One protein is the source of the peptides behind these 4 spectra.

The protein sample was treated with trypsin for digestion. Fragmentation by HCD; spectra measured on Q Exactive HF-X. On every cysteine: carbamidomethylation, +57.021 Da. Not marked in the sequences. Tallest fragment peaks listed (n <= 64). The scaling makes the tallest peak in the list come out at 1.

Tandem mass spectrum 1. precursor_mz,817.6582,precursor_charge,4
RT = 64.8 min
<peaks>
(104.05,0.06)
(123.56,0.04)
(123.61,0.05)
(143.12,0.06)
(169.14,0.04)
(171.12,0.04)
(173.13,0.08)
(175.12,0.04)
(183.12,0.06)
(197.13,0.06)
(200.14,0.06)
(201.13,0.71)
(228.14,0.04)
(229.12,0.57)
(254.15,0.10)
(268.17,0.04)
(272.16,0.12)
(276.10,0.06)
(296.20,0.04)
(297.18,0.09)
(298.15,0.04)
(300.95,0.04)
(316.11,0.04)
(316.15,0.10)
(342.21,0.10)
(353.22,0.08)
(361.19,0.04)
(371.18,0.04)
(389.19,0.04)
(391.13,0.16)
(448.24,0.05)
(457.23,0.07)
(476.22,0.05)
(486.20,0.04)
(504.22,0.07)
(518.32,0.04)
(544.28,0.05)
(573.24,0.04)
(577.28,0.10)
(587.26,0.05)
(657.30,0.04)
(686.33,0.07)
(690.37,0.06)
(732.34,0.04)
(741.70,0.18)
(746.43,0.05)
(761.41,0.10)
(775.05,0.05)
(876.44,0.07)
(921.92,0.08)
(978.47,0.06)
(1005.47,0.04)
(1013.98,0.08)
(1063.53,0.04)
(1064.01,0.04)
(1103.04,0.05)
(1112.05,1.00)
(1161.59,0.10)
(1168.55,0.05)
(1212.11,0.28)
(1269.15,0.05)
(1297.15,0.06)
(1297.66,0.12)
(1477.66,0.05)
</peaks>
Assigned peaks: y1 (175.12) | y3 (448.24) | y4 (577.28) | y5 (690.37) | y6 (761.41) | y7 (876.44) | y8 (1005.47) | y9 (1168.55) | y12 (1477.66) | y15++ (921.92) | y16++ (978.47) | y17++ (1013.98) | y18++ (1063.53) | y19++ (1112.05) | y19+++ (741.70) | y20++ (1161.59) | y21++ (1212.11) | y23++ (1297.15) | b2 (229.12) | b3 (342.21) | b4 (457.23) | b5 (544.28) | b7 (732.34) | y19-H2O++ (1103.04) | b6-H2O (657.30) | a2 (201.13) | internal GI-CO (143.12) | internal VP-CO (169.14) | internal GI (171.12) | internal VP (197.13) | internal GIT-H2O (254.15) | internal PVA (268.17) | internal GIT (272.16) | internal SMG (276.10) | internal VPV (296.20) | internal IDS-H2O (298.15) | internal IDS (316.15) | internal SMGI (389.19) | internal DSMG (391.13) | internal PVALH (518.32) | imm(M) (104.05) | y23++ isotope (1297.66)
Putative peptide: N[Deamidated]LIDSMGITVPVALHLDHGDYEDALECIR
Conf.: fairly confident, 95%
Lower-ranked matches: none

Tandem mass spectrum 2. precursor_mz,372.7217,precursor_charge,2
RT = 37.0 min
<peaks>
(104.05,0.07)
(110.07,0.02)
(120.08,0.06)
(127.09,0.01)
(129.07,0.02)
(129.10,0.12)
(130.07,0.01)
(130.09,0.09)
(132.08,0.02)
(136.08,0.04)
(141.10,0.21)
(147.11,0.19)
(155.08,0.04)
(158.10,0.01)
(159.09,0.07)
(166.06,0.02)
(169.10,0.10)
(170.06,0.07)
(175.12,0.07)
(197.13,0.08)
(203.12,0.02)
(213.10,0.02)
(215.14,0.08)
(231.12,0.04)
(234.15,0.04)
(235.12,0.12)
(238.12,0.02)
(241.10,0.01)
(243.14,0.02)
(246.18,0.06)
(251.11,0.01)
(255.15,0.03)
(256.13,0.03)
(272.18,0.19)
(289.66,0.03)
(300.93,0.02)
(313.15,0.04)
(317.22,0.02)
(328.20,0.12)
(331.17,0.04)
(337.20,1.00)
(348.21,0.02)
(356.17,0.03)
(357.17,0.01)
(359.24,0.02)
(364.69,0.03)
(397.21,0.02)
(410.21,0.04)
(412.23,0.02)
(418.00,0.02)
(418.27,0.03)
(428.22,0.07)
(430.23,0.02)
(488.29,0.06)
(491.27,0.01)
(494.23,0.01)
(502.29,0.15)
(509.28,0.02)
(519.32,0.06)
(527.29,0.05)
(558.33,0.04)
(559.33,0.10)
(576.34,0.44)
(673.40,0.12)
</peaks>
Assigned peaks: y1 (147.11) | y2 (246.18) | y3 (317.22) | y4 (418.27) | y5 (519.32) | y6 (576.34) | y7 (673.40) | y7++ (337.20) | b2 (169.10) | b5 (428.22) | y1-H2O (129.10) | y1-NH3 (130.09) | y6-H2O (558.33) | y7-H2O++ (328.20) | b5-H2O (410.21) | a2 (141.10) | internal PG-CO (127.09) | internal PG (155.08) | internal PGT-H2O (238.12) | internal PGT (256.13) | internal GTTA (331.17) | internal PGTTAV (527.29)
Putative peptide: APGTTAVK
Conf.: confident, 99%
Lower-ranked matches: none

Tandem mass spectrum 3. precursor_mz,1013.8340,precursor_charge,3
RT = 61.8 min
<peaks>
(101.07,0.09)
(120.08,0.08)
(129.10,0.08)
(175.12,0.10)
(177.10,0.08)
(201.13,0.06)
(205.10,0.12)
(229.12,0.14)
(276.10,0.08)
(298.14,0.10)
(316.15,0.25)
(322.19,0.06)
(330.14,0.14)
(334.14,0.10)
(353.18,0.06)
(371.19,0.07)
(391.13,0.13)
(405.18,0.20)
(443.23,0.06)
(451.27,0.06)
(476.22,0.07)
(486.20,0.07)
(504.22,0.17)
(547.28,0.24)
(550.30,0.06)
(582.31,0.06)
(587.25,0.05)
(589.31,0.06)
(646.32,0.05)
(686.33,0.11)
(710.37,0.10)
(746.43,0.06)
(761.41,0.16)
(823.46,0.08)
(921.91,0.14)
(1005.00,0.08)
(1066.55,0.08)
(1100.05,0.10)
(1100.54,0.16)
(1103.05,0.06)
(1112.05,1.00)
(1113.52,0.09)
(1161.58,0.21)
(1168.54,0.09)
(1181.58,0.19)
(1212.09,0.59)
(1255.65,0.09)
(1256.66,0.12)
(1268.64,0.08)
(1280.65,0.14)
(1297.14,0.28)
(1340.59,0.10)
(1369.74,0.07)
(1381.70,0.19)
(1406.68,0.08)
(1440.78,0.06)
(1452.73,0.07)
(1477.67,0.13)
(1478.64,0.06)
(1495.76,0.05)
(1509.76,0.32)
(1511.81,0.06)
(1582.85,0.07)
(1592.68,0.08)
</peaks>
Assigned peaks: y1 (175.12) | y6 (761.41) | y9 (1168.54) | y11 (1340.59) | y12 (1477.67) | y13 (1592.68) | y15++ (921.91) | y19++ (1112.05) | y20++ (1161.58) | y21++ (1212.09) | y22++ (1268.64) | y23++ (1297.14) | b2 (229.12) | b3 (316.15) | b5 (504.22) | y17-H2O++ (1005.00) | y19-H2O++ (1103.05) | b3-H2O (298.14) | b5-H2O (486.20) | a2 (201.13) | a5 (476.22) | internal SMG (276.10) | internal ALH (322.19) | internal DSMG (391.13)
Putative peptide: IDSMGITVPVALHLDHGDYEDALECIR
Conf.: confident, 99%
Lower-ranked matches: none

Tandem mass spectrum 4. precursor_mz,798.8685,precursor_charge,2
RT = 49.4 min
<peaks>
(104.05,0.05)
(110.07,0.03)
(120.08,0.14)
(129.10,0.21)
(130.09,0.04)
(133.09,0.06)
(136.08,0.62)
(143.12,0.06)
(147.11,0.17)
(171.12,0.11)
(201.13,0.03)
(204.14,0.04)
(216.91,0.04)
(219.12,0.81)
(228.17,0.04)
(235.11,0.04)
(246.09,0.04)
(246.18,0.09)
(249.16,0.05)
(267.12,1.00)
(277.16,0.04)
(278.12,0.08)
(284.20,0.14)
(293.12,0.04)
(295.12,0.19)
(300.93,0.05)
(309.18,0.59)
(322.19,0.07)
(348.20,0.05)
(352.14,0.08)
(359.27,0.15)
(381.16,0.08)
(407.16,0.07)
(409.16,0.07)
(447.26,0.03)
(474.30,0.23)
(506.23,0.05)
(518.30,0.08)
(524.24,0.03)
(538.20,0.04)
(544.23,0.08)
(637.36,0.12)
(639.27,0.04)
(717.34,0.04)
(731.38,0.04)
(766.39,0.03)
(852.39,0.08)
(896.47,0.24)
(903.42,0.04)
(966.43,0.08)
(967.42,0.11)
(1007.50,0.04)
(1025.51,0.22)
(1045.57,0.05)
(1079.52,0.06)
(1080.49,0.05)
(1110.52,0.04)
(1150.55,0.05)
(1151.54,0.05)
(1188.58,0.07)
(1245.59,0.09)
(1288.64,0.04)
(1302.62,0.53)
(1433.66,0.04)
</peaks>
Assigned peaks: y1 (147.11) | y2 (246.18) | y3 (359.27) | y4 (474.30) | y5 (637.36) | y7 (896.47) | y8 (1025.51) | y9 (1188.58) | y10 (1245.59) | y11 (1302.62) | y12 (1433.66) | y12++ (717.34) | b2 (295.12) | b3 (352.14) | b4 (409.16) | y1-H2O (129.10) | y1-NH3 (130.09) | y2-H2O (228.17) | y8-H2O (1007.50) | a2 (267.12) | a4 (381.16) | internal MGG (246.09) | internal GGY (278.12) | internal YE (293.12) | internal GGYE (407.16) | internal VCYN[Deamidated] (538.20) | imm(M) (104.05) | imm(Y) (136.08)
Putative peptide: YMGGYEVCYN[Deamidated]LVK
Conf.: confident, 99%
Lower-ranked matches: none

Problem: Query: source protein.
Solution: Class II fructose-bisphosphate aldolase (RAK27_14945, A0AAW9KCY8, Carnobacterium maltaromaticum).

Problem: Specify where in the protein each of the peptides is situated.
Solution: YMGGYEVCYNLVK (56-68), NLIDSMGITVPVALHLDHGDYEDALECIR (69-97), IDSMGITVPVALHLDHGDYEDALECIR (71-97), APGTTAVK (265-272).

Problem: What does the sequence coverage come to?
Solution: Coverage: 50 of 288 residues, 17%.